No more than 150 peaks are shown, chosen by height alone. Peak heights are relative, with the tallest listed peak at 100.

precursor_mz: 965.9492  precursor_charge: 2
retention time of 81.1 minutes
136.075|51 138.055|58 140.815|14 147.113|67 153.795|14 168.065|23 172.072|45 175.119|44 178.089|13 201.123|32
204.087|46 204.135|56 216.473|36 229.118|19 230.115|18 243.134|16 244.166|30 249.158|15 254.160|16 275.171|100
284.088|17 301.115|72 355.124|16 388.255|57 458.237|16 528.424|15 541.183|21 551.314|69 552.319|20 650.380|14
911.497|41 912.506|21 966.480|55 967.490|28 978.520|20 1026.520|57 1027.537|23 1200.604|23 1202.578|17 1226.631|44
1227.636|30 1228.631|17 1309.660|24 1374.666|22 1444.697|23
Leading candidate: NGEADAM(ox)SLDGGFVYIAGK, probability 99%
PTMs: oxidation on M7; Mass error: +3.1 ppm; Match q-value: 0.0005; Protein: Serotransferrin (TF, P02787); Protein positions: 402-420; Protein's organism: Homo sapiens
What each peak is:
Y immonium: 136.075
y1: 147.113
b2: 172.072
int. SL: 201.123
y2: 204.135
int. LD: 229.118
y3: 275.171
b3-17: 284.088
b3: 301.115
b4-17: 355.124
y4: 388.255
b6-17: 541.183
y5: 551.314
y5 isotope: 552.319
y6: 650.380
y9: 911.497
y9 isotope: 912.506
y10: 1026.520
y12: 1226.631
y12 isotope: 1227.636
y12 2nd isotope: 1228.631
y14: 1444.697

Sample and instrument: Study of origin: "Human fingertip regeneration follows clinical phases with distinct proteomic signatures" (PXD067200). The sample was prepared from Homo sapiens. Sample details: material: wound fluid; clinical group: fingertip amputation wound; treatment: silicone finger cap. Peptides were produced with trypsin as the protease. Recorded on Q Exactive HF.